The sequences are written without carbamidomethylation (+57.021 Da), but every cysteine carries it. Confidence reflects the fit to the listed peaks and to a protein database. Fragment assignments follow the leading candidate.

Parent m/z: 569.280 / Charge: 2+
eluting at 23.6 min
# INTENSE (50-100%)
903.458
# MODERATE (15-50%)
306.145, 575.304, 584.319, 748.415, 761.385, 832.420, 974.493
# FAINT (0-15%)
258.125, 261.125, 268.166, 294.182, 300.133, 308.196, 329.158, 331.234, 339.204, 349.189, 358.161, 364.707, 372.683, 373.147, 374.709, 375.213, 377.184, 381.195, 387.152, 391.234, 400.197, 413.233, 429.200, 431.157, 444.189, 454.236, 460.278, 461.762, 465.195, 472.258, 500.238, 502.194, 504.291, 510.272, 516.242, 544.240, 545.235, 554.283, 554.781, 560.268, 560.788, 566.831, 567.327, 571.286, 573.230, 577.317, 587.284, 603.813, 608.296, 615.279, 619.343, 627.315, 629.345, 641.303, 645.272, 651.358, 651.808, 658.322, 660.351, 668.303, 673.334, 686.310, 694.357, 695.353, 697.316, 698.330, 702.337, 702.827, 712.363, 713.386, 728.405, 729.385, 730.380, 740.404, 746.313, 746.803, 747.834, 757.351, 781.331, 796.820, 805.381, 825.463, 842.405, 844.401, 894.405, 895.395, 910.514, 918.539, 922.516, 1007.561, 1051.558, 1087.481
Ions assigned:
m/z 258.125: int(AW)
m/z 306.145: b3
m/z 331.234: y3
m/z 349.189: a4
m/z 358.161: int(DEI)
m/z 372.683: y6-NH3 2+
m/z 377.184: b4
m/z 381.195: y6 2+
m/z 400.197: int(AAAW)
m/z 429.200: int(DEIA)
m/z 431.157: int(WDE)
m/z 444.189: int(AAWD)
m/z 460.278: y4
m/z 502.194: int(AWDE)
m/z 544.240: int(WDEI)
m/z 575.304: y5
m/z 761.385: y6
m/z 832.420: y7
m/z 903.458: y8
m/z 974.493: y9
Candidate: YAAAWDEIAK
Estimated probability: 99%
Elemental formula: C53H76N12O16
Bonds covered: 7 of 9
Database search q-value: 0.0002
Protein match: Dipeptidyl-peptidase (MXAN_3774, Q1D5W7)
Position in protein: 366-375
Taxon: Myxococcus xanthus
Residues the ladder does not order: I8-K10

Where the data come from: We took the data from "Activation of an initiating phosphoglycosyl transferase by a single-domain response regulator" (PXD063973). Origin (species): Myxococcus xanthus DK 1622. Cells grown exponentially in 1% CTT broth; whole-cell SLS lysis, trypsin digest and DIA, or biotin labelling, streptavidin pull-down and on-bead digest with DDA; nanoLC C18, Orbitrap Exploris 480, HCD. Experimental condition: strain: DK1622 background; material: cells. Proteolytic enzyme: trypsin. Run on Orbitrap Exploris 480, fragmented with HCD.